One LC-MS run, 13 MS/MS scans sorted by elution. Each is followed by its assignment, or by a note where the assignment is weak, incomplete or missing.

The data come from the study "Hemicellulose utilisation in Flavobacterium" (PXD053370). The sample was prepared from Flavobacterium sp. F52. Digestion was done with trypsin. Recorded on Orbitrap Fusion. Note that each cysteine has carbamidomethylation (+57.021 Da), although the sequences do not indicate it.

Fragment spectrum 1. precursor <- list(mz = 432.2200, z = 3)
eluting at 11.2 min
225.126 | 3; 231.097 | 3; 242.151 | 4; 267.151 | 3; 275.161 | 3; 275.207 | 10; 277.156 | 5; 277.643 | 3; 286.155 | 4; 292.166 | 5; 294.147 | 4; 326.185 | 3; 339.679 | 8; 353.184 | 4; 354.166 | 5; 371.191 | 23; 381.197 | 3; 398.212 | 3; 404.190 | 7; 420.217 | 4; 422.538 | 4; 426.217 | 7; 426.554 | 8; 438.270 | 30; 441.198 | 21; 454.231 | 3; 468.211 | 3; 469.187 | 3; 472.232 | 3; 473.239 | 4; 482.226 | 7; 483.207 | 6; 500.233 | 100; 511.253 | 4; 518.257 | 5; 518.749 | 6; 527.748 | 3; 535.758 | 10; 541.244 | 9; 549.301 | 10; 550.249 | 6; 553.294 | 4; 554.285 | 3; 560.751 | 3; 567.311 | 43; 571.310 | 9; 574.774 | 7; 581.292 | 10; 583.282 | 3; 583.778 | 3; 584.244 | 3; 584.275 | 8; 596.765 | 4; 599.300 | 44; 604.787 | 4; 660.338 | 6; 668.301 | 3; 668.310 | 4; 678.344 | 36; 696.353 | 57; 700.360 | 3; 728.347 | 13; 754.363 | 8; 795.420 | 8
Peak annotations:
  275.207 y2+ +KK
  438.270 y3+ +Y
  567.311 y4+ +E
  696.353 y5+ +E
  795.420 y6+ +V
  398.212 y6++
  242.151 b2+ +[Delta:H(2)C(2)]-SK
  371.191 b3+ +E
  500.233 b4+ +E
  599.300 b5+ +V
  728.347 b6+ +E
  574.774 b9++ +EYK
  549.301 y4-H2O+
  678.344 y5-H2O+
  339.679 y5-H2O++
  518.257 y8-H2O++
  225.126 b2-NH3+
  353.184 b3-H2O+
  354.166 b3-NH3+
  482.226 b4-H2O+
  483.207 b4-NH3+
  581.292 b5-H2O+
  571.310 a5+
  426.217 prec-H2O+++
  292.166 internal-YK
  550.249 internal-EEYK
  426.554 prec-H2O+++ 13C
Putative IDs:
1) [Delta:H(2)C(2)]-SKEEVEEYKK, probability 0.90

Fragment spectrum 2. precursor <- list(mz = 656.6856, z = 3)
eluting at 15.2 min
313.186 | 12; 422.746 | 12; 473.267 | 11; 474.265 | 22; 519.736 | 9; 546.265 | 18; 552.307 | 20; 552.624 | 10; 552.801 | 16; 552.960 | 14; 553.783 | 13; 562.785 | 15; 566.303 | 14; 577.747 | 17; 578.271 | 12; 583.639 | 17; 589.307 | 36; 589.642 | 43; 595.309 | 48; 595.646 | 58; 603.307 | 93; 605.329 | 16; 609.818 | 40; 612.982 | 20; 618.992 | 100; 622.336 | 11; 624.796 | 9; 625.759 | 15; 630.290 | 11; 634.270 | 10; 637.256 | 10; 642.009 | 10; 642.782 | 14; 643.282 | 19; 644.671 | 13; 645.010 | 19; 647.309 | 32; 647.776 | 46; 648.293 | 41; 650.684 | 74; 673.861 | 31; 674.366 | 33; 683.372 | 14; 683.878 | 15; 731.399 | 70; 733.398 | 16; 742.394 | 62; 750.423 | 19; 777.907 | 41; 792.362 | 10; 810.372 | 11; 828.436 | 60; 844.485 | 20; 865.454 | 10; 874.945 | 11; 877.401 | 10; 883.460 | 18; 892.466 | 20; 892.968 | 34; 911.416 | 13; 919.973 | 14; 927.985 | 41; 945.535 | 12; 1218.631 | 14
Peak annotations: none
Putative IDs: no peptide assigned

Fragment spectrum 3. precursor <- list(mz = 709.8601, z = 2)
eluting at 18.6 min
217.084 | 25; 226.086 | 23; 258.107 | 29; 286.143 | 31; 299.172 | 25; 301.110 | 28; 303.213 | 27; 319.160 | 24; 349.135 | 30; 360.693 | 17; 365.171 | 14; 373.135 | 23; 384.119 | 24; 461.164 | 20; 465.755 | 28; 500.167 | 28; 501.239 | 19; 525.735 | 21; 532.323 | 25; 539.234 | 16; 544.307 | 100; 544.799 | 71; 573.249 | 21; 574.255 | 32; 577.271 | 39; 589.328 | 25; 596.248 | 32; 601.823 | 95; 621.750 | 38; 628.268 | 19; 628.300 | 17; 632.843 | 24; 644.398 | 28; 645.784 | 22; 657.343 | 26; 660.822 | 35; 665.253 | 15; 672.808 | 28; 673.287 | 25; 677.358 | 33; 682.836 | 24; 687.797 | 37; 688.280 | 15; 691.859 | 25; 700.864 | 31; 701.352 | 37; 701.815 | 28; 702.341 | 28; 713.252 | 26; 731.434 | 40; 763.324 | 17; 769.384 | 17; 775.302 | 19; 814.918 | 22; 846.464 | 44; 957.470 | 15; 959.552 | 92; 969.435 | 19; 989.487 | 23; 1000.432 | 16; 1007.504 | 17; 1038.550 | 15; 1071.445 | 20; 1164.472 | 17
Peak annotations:
  303.213 y2+ +RK
  644.398 y5+ +LEV
  731.434 y6+ +S
  846.464 y7+ +D
  959.552 y8+ +I
  544.307 y9++ +Q
  601.823 y10++ +N[Deamidated]
  217.084 b2+ +SE
  573.249 b5+ +N[Deamidated]QI
  688.280 b6+ +D
  775.302 b7+ +S
  657.343 y11-H2O++
  628.300 b11-NH3++
  700.864 prec-H2O++
  701.352 prec-NH3++
  373.135 internal-EN[Deamidated]Q
Putative IDs:
1) SEN[Deamidated]QIDSLEVRK, probability 0.95

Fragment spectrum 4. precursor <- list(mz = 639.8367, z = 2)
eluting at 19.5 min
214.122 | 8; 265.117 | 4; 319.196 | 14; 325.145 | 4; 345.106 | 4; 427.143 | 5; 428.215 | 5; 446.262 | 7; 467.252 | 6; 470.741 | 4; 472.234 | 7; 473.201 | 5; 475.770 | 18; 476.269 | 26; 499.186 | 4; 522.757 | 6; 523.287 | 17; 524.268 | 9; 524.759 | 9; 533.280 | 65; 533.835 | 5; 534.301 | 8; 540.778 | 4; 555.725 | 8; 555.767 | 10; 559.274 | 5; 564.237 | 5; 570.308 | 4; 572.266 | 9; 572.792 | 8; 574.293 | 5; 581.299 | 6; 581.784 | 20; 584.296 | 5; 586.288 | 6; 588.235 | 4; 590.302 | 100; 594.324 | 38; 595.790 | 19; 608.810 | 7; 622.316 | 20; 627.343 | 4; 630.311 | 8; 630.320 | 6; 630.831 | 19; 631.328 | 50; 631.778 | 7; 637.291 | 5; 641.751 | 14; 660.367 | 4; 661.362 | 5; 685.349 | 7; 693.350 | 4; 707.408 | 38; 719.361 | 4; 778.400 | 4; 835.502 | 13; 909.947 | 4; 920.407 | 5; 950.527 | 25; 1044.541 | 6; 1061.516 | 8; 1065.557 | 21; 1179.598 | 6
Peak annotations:
  319.196 y3+ +TAK
  523.287 y5+ +GF
  594.324 y6+ +A
  707.408 y7+ +L
  835.502 y8+ +K
  950.527 y9+ +D
  475.770 y9++
  1065.557 y10+ +N[Deamidated]
  533.280 y10++
  1179.598 y11+ +N
  590.302 y11++
  572.266 b5+
  685.349 b6+ +L
  1061.516 b10+
  467.252 y9-NH3++
  581.299 y11-H2O++
  581.784 y11-NH3++
  427.143 b4-NH3+
  472.234 b9-NH3++
  522.757 b10-NH3++
  630.831 prec-H2O++
  631.328 prec-NH3++
  345.106 internal-NN[Deamidated]D
  473.201 internal-NN[Deamidated]DK
Putative IDs:
1) VNN[Deamidated]DKLAGFTAK, probability 0.99

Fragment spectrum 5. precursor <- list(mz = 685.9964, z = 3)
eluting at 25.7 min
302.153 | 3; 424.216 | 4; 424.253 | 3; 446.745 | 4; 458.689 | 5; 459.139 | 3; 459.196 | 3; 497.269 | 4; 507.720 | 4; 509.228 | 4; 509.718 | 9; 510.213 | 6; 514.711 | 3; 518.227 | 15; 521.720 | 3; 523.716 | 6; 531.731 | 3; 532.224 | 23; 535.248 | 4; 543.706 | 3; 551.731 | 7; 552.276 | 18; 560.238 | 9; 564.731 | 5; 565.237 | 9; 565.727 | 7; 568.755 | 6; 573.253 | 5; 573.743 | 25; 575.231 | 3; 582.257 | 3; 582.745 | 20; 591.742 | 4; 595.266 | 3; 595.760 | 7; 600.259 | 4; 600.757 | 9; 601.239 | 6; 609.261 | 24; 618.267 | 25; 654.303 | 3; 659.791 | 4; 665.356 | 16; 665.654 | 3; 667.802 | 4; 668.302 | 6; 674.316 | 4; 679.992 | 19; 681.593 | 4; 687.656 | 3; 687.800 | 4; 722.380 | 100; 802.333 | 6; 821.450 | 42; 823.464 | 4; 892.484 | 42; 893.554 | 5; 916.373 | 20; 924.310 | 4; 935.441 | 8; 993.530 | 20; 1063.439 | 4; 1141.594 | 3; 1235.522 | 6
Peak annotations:
  424.216 y3+ +YNK
  552.276 y4+ +Q
  665.356 y5+ +I
  722.380 y6+ +G
  821.450 y7+ +V
  892.484 y8+ +A
  446.745 y8++
  993.530 y9+ +T
  497.269 y9++
  935.441 y16++
  573.253 b5+
  802.333 b7+ +ND
  916.373 b8+ +N
  458.689 b8++
  1063.439 b9+ +F
  532.224 b9++
  582.745 b10++ +T
  1235.522 b11+ +A
  618.267 b11++
  667.802 b12++ +V
  535.248 y4-NH3+
  523.716 b9-NH3++
  573.743 b10-H2O++
  609.261 b11-H2O++
  687.800 b13-NH3++
  679.992 prec-H2O+++
  668.302 b12++ 13C
Putative IDs:
1) SVDRN[Deamidated]NDNFTAVGIQYNK, probability 0.75
2) SVDRNN[Deamidated]DNFTAVGIQYNK, probability 0.20

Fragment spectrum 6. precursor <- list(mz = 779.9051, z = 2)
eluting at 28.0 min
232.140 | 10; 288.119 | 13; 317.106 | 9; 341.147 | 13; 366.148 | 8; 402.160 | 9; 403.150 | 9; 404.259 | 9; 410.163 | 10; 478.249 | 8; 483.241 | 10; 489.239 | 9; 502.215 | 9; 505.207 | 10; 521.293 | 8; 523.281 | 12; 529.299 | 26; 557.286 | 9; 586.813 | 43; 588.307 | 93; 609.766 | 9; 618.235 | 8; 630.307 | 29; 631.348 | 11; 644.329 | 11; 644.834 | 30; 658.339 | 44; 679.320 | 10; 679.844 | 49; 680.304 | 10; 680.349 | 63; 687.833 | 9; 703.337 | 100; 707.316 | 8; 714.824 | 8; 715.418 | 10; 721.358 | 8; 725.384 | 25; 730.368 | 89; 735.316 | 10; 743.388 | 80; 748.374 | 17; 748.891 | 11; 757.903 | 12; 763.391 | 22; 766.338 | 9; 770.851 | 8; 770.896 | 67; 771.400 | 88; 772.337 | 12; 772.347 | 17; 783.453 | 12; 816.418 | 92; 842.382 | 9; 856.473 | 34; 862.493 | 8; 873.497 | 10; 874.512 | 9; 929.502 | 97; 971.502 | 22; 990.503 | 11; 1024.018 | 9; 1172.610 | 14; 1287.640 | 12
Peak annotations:
  588.307 y5+
  703.337 y6+ +D
  816.418 y7+ +I
  929.502 y8+ +L
  529.299 y9++ +K
  1172.610 y10+ +D
  586.813 y10++
  1287.640 y11+ +D
  644.329 y11++
  679.844 y12++ +A
  730.368 y13++ +T
  502.215 b5+
  630.307 b6+ +K
  743.388 b7+ +L
  856.473 b8+ +I
  971.502 b9+ +D
  721.358 y13-H2O++
  725.384 b7-H2O+
  770.896 prec-H2O++
  771.400 prec-NH3++
  288.119 internal-TAD
  680.349 y12++ 13C
Putative IDs:
1) VTADDKLIDGQVER, probability 0.99

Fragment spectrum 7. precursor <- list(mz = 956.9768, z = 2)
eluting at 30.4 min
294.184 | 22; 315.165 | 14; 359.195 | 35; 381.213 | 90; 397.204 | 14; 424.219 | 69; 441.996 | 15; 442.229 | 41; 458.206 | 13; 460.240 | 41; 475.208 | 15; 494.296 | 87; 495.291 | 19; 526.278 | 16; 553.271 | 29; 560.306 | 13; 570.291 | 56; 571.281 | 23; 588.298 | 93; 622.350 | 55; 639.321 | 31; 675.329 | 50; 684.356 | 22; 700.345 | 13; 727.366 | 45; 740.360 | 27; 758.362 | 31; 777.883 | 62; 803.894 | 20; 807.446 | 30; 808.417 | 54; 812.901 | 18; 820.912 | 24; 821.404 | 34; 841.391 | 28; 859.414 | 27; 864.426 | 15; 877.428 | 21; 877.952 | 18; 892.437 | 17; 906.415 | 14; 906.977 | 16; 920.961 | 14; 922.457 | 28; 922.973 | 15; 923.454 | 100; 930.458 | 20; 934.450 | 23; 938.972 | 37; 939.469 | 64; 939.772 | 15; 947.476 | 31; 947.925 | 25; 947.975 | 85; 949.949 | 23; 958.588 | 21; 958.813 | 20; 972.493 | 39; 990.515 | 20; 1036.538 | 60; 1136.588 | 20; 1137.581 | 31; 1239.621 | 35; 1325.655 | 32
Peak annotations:
  294.184 y2+ +FK
  381.213 y3+ +S
  494.296 y4+ +L
  622.350 y5+ +Q
  808.417 y7+ +N[Deamidated]A
  923.454 y8+ +D
  1036.538 y9+ +L
  1137.581 y10+ +T
  1325.655 y12+ +ST
  727.366 y13++ +Q
  777.883 y14++ +T
  821.404 y15++ +S
  877.952 y16++ +I
  359.195 b4+
  460.240 b5+ +T
  588.298 b6+ +Q
  675.329 b7+ +S
  877.428 b9+ +TT
  990.515 b10+ +L
  906.415 y8-NH3+
  812.901 y15-NH3++
  442.229 b5-H2O+
  570.291 b6-H2O+
  571.281 b6-NH3+
  758.362 b8-H2O+
  859.414 b9-H2O+
  972.493 b10-H2O+
  560.306 a6+
  947.975 prec-H2O++
Putative IDs:
1) GTISTQSTTLDN[Deamidated]AQLSFK, probability 0.85
2) GTISTQSTTLDNAQ[Deamidated]LSFK, probability 0.10

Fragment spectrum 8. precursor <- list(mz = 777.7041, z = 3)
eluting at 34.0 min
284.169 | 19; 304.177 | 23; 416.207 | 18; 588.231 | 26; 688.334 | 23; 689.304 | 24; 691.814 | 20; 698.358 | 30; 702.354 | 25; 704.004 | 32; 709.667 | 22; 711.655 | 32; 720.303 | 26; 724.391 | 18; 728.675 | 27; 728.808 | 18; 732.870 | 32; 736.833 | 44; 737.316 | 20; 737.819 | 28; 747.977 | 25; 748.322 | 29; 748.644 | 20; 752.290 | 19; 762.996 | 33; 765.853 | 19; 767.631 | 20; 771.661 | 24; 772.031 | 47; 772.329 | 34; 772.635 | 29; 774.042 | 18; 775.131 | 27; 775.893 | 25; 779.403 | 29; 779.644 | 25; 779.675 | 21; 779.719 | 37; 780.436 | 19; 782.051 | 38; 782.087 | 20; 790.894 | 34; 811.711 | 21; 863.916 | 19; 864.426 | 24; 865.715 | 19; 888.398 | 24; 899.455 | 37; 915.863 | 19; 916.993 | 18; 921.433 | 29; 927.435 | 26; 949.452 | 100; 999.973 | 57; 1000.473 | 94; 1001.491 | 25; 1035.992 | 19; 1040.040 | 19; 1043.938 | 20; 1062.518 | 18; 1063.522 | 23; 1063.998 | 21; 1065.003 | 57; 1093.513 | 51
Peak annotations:
  732.870 y12++
  863.916 y14++ +FN[Deamidated]
  949.452 y16++ +GN
  1063.998 y19++ +GAT
  709.667 y19+++
  728.675 y20+++ +G
  691.814 b14++
  588.231 b7-NH3+
  772.031 prec-NH3+++
Putative IDs:
1) FGGATGNFN[Deamidated]AHHVAYPQIDWK, probability 0.55
2) FGGATGN[Deamidated]FNAHHVAYPQIDWK, probability 0.05

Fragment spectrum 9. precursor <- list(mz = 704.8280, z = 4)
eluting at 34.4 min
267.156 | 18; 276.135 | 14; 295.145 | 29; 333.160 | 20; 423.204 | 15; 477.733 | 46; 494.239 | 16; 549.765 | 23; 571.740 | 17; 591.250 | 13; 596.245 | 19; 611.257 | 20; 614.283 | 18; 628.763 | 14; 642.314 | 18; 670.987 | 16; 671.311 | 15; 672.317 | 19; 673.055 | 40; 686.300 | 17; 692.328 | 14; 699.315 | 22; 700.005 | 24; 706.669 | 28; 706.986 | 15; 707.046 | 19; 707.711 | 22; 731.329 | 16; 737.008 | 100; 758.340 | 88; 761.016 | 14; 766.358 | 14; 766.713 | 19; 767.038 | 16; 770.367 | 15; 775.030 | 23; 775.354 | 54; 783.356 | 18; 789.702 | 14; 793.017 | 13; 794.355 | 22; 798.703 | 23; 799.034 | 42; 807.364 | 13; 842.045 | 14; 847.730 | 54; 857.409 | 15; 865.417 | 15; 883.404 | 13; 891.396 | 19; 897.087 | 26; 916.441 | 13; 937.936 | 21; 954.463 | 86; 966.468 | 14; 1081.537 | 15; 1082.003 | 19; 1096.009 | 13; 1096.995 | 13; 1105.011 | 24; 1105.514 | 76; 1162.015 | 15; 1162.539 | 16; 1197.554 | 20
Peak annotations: none
Putative IDs: unassigned

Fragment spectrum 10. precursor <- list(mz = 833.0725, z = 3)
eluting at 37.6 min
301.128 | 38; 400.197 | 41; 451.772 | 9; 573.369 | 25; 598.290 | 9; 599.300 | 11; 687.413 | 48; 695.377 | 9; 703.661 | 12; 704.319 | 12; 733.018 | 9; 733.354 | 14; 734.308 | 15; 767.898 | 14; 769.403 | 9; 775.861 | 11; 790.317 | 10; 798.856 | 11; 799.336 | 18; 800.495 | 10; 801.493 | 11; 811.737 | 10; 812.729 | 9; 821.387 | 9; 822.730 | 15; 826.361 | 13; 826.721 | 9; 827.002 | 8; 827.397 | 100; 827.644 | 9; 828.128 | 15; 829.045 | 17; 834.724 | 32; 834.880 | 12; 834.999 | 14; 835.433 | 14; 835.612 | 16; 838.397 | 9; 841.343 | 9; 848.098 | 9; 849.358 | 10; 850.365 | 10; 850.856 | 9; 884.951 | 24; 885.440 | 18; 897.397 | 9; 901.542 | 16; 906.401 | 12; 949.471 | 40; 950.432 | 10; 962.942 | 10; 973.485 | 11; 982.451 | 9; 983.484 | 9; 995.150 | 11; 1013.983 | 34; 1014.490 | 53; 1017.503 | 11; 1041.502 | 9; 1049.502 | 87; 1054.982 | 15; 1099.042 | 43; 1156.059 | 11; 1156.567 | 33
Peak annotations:
  573.369 y5+
  687.413 y6+ +N
  800.495 y7+ +I
  901.542 y8+ +T
  767.898 y13++
  884.951 y15++ +SF
  949.471 y16++ +E
  1013.983 y17++ +E
  1049.502 y18++ +A
  1099.042 y19++ +V
  1156.059 y20++ +N
  301.128 b2+ +WN
  400.197 b3+ +V
  734.308 b12++
  849.358 b14++ +ET
  1017.503 y18-CH4SO++
  790.317 b13-NH3++
  897.397 b15-NH3++
  811.737 prec-CH4SO+++
  827.397 prec-NH3+++
  1014.490 y17++ 13C
Putative IDs:
1) WNVAEESFM[Oxidation]KN[Deamidated]NETINTLALR, probability 0.55
2) WNVAEESFM[Oxidation]KNN[Deamidated]ETINTLALR, probability 0.40

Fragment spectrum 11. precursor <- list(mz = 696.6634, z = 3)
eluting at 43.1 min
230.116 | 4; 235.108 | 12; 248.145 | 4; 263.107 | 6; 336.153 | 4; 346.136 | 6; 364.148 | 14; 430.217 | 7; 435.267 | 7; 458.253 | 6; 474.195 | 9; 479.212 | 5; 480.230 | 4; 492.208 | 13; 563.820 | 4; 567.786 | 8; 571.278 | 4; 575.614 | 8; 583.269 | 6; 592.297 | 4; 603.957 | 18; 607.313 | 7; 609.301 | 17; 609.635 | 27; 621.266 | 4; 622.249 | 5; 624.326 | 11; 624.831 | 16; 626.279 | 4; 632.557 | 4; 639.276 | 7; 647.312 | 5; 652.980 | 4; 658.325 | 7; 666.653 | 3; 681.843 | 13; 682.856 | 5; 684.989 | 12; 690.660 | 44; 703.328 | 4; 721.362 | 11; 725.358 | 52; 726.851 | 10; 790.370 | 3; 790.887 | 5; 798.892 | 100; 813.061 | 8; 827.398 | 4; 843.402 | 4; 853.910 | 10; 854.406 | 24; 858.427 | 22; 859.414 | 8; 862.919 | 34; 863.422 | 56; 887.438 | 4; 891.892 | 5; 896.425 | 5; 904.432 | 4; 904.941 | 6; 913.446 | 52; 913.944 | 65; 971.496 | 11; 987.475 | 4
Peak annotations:
  435.267 y3+ +FLR
  607.313 y5+ +GD
  721.362 y6+ +N
  858.427 y7+ +H
  971.496 y8+ +I
  567.786 y9++ +Y
  624.326 y10++ +L
  681.843 y11++ +D
  725.358 y12++ +S
  798.892 y13++ +F
  862.919 y14++ +Q
  575.614 y14+++
  913.446 y15++ +T
  609.301 y15+++
  658.325 y16+++ +F
  364.148 b3+ +N[Deamidated]FT
  492.208 b4+ +Q
  639.276 b5+ +F
  790.370 y13-NH3++
  853.910 y14-H2O++
  854.406 y14-NH3++
  904.432 y15-H2O++
  904.941 y15-NH3++
  346.136 b3-H2O+
  474.195 b4-H2O+
  621.266 b5-H2O+
  622.249 b5-NH3+
  891.892 b15-H2O++
  235.108 a2+
  336.153 a3+
  690.660 prec-H2O+++
  479.212 internal-SDLY
  609.635 y15+++ 13C
  624.831 y10++ 13C
  863.422 y14++ 13C
  913.944 y15++ 13C
Putative IDs:
1) N[Deamidated]FTQFSDLYIHNGDFLR, probability 0.95

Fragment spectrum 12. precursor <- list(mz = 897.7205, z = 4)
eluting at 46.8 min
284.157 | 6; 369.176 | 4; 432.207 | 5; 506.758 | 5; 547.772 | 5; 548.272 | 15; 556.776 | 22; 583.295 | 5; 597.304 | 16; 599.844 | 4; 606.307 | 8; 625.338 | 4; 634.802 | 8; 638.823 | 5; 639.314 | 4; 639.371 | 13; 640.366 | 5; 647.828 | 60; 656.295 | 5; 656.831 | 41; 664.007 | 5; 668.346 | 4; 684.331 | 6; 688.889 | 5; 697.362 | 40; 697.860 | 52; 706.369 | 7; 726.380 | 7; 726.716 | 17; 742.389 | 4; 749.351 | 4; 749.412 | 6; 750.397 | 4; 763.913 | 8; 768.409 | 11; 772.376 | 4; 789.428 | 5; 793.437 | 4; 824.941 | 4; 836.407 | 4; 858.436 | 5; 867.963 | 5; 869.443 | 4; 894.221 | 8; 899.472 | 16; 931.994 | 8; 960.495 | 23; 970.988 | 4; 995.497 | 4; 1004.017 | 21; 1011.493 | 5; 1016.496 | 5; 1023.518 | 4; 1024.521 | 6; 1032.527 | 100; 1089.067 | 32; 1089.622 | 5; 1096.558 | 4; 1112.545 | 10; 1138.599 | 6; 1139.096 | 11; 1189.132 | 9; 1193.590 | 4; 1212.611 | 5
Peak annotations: none
Putative IDs: no reliable match

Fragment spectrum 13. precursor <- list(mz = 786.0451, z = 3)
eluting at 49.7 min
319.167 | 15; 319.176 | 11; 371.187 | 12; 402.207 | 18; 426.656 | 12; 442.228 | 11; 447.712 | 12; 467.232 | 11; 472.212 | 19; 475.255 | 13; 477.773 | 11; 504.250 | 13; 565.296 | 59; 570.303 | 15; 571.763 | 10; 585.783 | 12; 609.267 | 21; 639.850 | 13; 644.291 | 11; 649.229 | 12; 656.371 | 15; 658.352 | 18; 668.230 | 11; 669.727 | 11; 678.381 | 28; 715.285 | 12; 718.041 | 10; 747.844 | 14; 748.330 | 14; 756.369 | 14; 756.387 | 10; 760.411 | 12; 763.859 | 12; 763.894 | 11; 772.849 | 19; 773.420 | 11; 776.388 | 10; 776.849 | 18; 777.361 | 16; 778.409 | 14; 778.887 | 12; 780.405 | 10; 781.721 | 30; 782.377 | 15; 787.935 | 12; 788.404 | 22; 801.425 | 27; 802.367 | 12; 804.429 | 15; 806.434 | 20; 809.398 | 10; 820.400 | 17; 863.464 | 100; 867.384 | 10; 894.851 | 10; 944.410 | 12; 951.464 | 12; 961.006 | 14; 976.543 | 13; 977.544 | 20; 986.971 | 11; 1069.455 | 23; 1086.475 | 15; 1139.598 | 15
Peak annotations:
  319.167 y3+ +N[Deamidated]GK
  565.296 y5+ +FV
  678.381 y6+ +I
  806.434 y7+ +Q
  863.464 y8+ +G
  976.543 y9+ +L
  1139.598 y10+ +Y
  986.971 y17++
  570.303 b5+
  756.369 b7+ +DA
  1086.475 b10+ +ESN
  867.384 b8-H2O+
  1069.455 b10-NH3+
  475.255 internal-IFVN[Deamidated]
Putative IDs:
1) NVGIWDAESNMYLGQIFVN[Deamidated]GK, probability 0.95